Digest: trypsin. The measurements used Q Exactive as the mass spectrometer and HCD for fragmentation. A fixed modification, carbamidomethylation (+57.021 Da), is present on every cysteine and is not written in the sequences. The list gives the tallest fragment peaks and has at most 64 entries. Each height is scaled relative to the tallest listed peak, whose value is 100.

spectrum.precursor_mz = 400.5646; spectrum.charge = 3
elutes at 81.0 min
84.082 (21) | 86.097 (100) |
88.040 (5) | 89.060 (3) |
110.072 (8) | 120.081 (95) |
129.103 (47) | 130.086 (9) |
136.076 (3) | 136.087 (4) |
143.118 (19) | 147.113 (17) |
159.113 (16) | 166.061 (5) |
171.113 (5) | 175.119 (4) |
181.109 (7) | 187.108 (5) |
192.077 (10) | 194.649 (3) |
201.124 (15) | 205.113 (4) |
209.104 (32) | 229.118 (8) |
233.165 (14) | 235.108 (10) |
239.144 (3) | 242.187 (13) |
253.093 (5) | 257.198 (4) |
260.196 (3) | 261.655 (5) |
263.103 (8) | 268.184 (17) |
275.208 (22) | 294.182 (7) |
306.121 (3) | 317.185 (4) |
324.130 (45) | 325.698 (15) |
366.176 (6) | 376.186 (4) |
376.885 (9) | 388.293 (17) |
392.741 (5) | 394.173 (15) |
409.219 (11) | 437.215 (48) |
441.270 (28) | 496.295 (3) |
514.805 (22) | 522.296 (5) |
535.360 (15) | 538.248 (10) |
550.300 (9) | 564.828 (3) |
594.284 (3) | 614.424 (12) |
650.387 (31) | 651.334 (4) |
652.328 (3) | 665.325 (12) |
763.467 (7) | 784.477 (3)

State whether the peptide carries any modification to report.
Yes, modified as follows: deamidation on N6.

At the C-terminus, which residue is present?
The residue is lysine (K).

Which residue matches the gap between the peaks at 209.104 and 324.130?
The distance between the peaks is 115.026, which fits the residue mass of aspartate (D), 115.027.

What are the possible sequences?
AHDLLN[Deamidated]FIKK
Match confidence: high

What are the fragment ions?
147.113: y1
275.208: y2
388.293: y3
194.649: y3++
535.360: y4
268.184: y4++
650.387: y5
325.698: y5++
763.467: y6
496.295: y8++
564.828: y9++
376.885: y9+++
209.104: b2
324.130: b3
437.215: b4
550.300: b5
665.325: b6
129.103: y1-H2O
130.086: y1-NH3
257.198: y2-H2O
317.185: y5-NH3++
306.121: b3-H2O
181.109: a2
409.219: a4
201.124: internal DL-CO
229.118: internal DL
235.108: internal N[Deamidated]F-CO
242.187: internal IK
253.093: internal HD
263.103: internal N[Deamidated]F
366.176: internal HDL
376.186: internal LN[Deamidated]F
84.082: imm K-NH3
86.097: imm L/I
88.040: imm D
110.072: imm H
120.081: imm F